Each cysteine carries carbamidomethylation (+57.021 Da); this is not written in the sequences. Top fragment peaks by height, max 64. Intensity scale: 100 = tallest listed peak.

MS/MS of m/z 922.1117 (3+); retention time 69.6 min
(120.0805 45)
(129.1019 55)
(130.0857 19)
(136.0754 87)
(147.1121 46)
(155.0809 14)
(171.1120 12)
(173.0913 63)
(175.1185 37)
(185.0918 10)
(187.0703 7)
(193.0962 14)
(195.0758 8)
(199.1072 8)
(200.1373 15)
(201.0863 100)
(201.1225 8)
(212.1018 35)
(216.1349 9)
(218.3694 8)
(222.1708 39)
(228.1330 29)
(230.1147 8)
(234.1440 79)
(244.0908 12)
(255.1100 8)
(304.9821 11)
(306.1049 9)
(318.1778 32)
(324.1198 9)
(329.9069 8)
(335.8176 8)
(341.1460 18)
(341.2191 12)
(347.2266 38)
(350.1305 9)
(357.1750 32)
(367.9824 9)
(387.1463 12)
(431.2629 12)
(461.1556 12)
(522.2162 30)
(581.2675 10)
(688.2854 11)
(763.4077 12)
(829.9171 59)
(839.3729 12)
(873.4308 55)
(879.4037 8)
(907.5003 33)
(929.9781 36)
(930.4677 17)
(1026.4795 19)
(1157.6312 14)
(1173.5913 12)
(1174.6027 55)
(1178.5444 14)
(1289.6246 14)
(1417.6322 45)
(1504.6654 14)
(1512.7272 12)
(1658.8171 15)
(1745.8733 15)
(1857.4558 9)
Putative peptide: AEEGYENLLSPSDM[+15.9949]AHIKSDTLISK
Confidence: good
Alternatives: n/a
Chemical formula: C118H190N30O44S; Theoretical neutral mass: 2763.3273 Da; Precursor error: -5.1 ppm; Share of listed intensity explained: 54%; From protein: Alpha-2-macroglobulin receptor-associated protein (Lrpap1, P55302); Residues: 199-223; Protein's organism: Mus musculus; Neutral mass: 2763.313 Da
Peak assignments:
(120.0805 45) "n/a"
(129.1019 55) "y1-18"
(130.0857 19) "y1-17"
(136.0754 87) "imm. Y"
(147.1121 46) "y1"
(155.0809 14) "n/a"
(171.1120 12) "n/a"
(173.0913 63) "a2"
(175.1185 37) "n/a"
(185.0918 10) "SP internal"
(187.0703 7) "EG internal"
(193.0962 14) "n/a"
(195.0758 8) "n/a"
(199.1072 8) "n/a"
(200.1373 15) "NL-28 internal"
(201.0863 100) "b2"
(201.1225 8) "LS internal"
(212.1018 35) "n/a"
(216.1349 9) "y2-18"
(218.3694 8) "n/a"
(222.1708 39) "n/a"
(228.1330 29) "NL internal"
(230.1147 8) "n/a"
(234.1440 79) "y2"
(244.0908 12) "EN internal"
(255.1100 8) "n/a"
(304.9821 11) "n/a"
(306.1049 9) "n/a"
(318.1778 32) "n/a"
(324.1198 9) "n/a"
(329.9069 8) "n/a"
(335.8176 8) "n/a"
(341.1460 18) "n/a"
(341.2191 12) "NLL internal"
(347.2266 38) "y3"
(350.1305 9) "EGY internal"
(357.1750 32) "ENL internal"
(367.9824 9) "n/a"
(387.1463 12) "b4"
(431.2629 12) "n/a"
(461.1556 12) "n/a"
(522.2162 30) "n/a"
(581.2675 10) "n/a"
(688.2854 11) "n/a"
(763.4077 12) "y7"
(829.9171 59) "y15^2"
(839.3729 12) "n/a"
(873.4308 55) "y16^2"
(879.4037 8) "n/a"
(907.5003 33) "n/a"
(929.9781 36) "y17^2"
(930.4677 17) "n/a"
(1026.4795 19) "n/a"
(1157.6312 14) "n/a"
(1173.5913 12) "n/a"
(1174.6027 55) "n/a"
(1178.5444 14) "n/a"
(1289.6246 14) "n/a"
(1417.6322 45) "n/a"
(1504.6654 14) "n/a"
(1512.7272 12) "n/a"
(1658.8171 15) "y15"
(1745.8733 15) "y16"
(1857.4558 9) "n/a"

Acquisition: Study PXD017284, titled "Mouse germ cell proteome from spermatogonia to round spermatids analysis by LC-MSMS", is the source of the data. Source organism: Mus musculus. Conditions of this sample: material: male germ cells; fraction: fraction 2. The proteins underwent trypsin digestion. These are HCD spectra acquired on Q Exactive HF.